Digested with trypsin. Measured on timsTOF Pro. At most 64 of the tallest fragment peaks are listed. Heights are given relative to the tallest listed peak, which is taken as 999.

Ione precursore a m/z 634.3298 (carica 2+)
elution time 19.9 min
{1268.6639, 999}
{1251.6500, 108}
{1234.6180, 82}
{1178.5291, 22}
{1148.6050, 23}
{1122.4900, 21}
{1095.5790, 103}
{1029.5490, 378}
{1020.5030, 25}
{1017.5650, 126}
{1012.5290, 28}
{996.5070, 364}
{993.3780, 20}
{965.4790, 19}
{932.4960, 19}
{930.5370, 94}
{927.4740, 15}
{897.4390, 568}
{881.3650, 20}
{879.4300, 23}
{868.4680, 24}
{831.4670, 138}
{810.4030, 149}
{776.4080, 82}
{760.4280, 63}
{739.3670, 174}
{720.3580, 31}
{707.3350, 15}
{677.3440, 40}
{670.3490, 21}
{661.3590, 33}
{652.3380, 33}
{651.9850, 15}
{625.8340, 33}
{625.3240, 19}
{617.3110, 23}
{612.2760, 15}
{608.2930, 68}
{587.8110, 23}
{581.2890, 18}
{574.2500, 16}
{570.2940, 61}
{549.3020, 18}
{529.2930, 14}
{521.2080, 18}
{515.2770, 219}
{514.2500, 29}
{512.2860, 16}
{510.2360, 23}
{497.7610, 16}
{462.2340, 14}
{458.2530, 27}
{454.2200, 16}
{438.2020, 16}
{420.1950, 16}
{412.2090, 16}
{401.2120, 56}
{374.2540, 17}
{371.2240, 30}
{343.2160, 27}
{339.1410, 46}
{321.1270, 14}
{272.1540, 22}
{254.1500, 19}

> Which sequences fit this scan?
TAVVSASLNSYR (99%)

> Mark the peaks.
- 254.1500: b3-H2O
- 272.1540: b3
- 371.2240: b4
- 458.2530: b5
- 529.2930: b6
- 625.3240: p-H2O(2+)
- 625.8340: p-NH3(2+)
- 652.3380: y5
- 739.3670: y6
- 810.4030: y7
- 879.4300: y8-H2O
- 897.4390: y8
- 996.5070: y9
- 1095.5790: y10
- 1148.6050: y11-H2O

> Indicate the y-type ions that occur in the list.
y5, y6, y7, y8, y9 and y10.